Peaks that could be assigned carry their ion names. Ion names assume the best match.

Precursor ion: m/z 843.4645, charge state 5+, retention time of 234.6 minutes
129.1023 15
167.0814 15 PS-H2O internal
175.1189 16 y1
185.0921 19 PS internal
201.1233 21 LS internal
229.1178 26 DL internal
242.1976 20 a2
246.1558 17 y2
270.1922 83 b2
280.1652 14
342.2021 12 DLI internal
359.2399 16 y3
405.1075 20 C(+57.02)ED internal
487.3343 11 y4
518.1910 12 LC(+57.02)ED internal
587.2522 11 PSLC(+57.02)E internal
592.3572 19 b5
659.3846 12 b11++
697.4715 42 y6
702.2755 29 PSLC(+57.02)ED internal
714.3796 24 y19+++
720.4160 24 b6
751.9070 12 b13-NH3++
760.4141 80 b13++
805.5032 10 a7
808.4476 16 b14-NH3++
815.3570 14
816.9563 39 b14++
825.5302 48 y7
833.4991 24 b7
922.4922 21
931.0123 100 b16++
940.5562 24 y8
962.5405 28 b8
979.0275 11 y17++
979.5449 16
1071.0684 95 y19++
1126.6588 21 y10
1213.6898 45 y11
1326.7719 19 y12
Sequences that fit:
- RLPPQQIEKNLSDLIDLVPSLC(+57.02)EDLLSSVDQPLKIAR (high, 99%)
Modified residues: carbamidomethylation on C22 | Formula: C185H314N50O59S | Protein match: F-actin-capping protein subunit beta (CAPZB, P47756) | Protein positions: 15-51 | Organism: Homo sapiens | Precursor neutral mass: 4212.286 Da | Residues the ladder does not order: R1-L2, P3-Q5, K9-L11, S12-D13, I15-D16, L17-V18, P19-S20, L21-L25, S28-V29, P32-L33

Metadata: In terms of species, the sample is from Homo sapiens. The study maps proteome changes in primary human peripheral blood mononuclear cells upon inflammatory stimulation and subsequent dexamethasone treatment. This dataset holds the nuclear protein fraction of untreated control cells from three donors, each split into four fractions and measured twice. Sample conditions: material: peripheral blood mononuclear cells; treatment: untreated control; extract: nuclear proteins; method: Q Exactive LC-MS/MS. Proteins were cut into peptides with trypsin. Fragmentation method: HCD.